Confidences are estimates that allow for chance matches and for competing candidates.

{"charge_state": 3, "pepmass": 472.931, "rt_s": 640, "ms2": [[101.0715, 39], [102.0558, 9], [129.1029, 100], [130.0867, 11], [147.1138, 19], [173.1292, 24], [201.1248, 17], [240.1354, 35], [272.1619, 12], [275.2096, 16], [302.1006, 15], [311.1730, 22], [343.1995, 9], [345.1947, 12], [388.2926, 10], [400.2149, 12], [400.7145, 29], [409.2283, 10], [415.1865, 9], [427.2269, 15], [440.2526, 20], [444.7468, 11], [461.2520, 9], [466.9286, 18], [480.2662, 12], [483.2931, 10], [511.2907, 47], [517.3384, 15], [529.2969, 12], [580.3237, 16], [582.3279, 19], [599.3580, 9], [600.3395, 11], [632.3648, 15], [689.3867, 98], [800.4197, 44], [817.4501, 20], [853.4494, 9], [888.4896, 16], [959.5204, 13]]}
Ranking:
  EKSLAAQGDELKK [secure, 99%]
Modifications: none | Monoisotopic mass: 1415.7620 Da | From protein: Molecular chaperone Skp (C3Y92_03375, A0A4P6HIT8) | Location: 56-68 | Measured neutral mass: 1415.771 Da | Residues whose order the peaks leave open: E1-K2, S3-L4
Peak identities:
y(1): 147.11
y(2): 275.21
y(3): 388.29
y(4): 517.34
y(5): 632.36
y(6): 689.39
y(6)²⁺: 345.19
y(7): 817.45
y(7)²⁺: 409.23
y(8): 888.49
y(8)²⁺: 444.75
y(9): 959.52
y(9)²⁺: 480.27
y(11)²⁺: 580.32
b(5): 529.30
b(6): 600.34
y(1)-H2O: 129.10
y(1)-NH3: 130.09
y(7)-NH3: 800.42
y(7)-NH3²⁺: 400.71
b(2)-H2O: 240.14
b(4)-H2O: 440.25
b(5)-H2O: 511.29
b(6)-H2O: 582.33
a(1): 102.06
p-H2O³⁺: 466.93
int SL-CO: 173.13
int SL: 201.12
int SLA: 272.16
int GDE: 302.10
int SLAA: 343.20
int GDEL: 415.19
imm(Q): 101.07

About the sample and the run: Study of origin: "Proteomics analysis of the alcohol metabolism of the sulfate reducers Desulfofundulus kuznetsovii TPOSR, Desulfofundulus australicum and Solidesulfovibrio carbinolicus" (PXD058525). Sample details: material: cells; genotype: wild type; treatment: electron donor: methanol; dose: 20 mM; medium: sulfate basal medium with cobalt and vitamin B12; time: mid-exponential phase. Digest: trypsin. Instrument used: Orbitrap Exploris 480. Fragmentation used: HCD.